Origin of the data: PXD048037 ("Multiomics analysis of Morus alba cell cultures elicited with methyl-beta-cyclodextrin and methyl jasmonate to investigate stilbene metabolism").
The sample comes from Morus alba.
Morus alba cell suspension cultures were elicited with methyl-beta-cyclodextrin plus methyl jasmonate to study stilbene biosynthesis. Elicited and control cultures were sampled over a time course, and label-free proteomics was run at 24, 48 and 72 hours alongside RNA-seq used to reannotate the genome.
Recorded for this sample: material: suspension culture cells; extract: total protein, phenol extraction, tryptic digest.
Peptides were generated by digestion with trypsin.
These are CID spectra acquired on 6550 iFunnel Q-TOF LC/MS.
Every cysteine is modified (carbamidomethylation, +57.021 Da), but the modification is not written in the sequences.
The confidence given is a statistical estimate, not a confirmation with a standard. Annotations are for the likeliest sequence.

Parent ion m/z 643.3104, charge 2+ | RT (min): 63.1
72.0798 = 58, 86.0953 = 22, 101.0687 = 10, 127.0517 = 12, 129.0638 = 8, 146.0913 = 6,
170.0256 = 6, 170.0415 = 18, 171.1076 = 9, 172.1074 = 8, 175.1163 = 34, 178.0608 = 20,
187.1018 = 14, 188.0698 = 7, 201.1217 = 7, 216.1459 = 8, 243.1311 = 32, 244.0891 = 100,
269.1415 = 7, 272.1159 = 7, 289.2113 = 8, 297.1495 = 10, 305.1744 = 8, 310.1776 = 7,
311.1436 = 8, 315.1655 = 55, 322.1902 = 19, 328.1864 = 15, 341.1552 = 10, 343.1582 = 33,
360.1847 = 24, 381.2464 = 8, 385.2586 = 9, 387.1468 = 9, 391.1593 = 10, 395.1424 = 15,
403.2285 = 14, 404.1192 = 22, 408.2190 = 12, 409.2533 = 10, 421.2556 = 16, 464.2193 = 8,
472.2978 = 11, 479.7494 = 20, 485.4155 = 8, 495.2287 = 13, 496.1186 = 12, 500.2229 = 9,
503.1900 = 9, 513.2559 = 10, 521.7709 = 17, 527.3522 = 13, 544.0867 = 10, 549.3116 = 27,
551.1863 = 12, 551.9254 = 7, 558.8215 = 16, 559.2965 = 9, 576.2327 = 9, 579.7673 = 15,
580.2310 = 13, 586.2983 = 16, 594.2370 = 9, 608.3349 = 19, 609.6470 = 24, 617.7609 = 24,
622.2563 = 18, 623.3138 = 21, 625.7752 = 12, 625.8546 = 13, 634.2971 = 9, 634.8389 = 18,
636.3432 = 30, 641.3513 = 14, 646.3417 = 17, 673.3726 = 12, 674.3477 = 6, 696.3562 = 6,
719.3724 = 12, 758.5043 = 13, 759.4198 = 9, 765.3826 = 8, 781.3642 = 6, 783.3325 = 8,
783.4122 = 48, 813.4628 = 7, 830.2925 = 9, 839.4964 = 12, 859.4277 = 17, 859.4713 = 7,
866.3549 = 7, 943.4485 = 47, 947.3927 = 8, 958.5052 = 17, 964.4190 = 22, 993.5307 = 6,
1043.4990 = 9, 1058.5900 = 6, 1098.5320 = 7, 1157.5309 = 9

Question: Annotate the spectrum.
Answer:
  244.09 b3
  72.08 V immonium
  315.17 a4
  783.41 y6
  943.45 y7
  175.12 y1
  343.16 b4
  636.34 y5
  549.31 y4
  964.42 b9
  322.19 y2
  521.77 y8++
  421.26 y3
  513.26 y8-NH3++
  1157.53 y9
  634.30 precursor-H2O++
  503.19 b5
  129.06 b2
  947.39 b9-NH3

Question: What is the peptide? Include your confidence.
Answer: AGDVCFSQVFR (90%)

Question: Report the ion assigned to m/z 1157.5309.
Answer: The peak at m/z 1157.5309 is the ion y9, which here means the last 9 residues (DVCFSQVFR), charge 1+.

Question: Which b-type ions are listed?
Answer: b2, b3, b4, b5 and b9.

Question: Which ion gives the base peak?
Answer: The peak at m/z 244.0891 comes from b3, that is, the first 3 residues (AGD), charge 1+.